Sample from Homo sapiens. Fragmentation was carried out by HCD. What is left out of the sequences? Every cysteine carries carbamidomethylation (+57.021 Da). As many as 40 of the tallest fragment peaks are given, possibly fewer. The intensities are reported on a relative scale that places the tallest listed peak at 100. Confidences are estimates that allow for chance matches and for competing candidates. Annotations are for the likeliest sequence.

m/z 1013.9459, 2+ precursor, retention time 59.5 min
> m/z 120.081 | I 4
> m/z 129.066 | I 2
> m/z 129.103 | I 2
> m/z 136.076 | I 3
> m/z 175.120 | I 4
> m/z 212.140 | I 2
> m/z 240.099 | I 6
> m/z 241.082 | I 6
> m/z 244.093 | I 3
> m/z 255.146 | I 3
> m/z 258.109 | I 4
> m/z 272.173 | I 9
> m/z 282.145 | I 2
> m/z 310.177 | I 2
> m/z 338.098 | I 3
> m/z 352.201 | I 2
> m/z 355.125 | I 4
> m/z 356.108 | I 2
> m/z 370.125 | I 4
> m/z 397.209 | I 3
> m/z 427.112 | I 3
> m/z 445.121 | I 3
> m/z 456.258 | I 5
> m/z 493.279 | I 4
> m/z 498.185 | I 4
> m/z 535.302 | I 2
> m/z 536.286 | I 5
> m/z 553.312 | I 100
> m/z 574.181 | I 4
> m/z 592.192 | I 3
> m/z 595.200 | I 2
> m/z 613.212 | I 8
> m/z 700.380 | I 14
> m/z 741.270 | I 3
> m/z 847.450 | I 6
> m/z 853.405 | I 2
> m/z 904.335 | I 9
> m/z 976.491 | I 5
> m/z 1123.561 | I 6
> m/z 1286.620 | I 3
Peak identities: 175.12 (y1), 272.17 (y2), 456.26 (y4), 553.31 (y5), 700.38 (y6), 847.45 (y7), 976.49 (y8), 1123.56 (y9), 1286.62 (y10), 241.08 (b2), 370.13 (b3), 498.19 (b4), 613.21 (b5), 741.27 (b6), 904.34 (b7), 255.15 (y2-17), 535.30 (y5-18), 536.29 (y5-17), 595.20 (b5-18), 240.10 (int(EQ-18)), 244.09 (int(QD)), 258.11 (int(EQ)), 282.15 (int(PPS)), 120.08 (immonium F), 136.08 (immonium Y)
Candidate: (-17.03)-QEEQDQYFEFFPPSPR
Estimated confidence: high, 99%
Modified residues: cyclisation to pyroglutamate on the N-terminus; Error: +1.4 ppm; Cleavages seen: 13 of 15; Protein: Beta-1,4-glucuronyltransferase 1 (B4GAT1, O43505); Protein's organism: Homo sapiens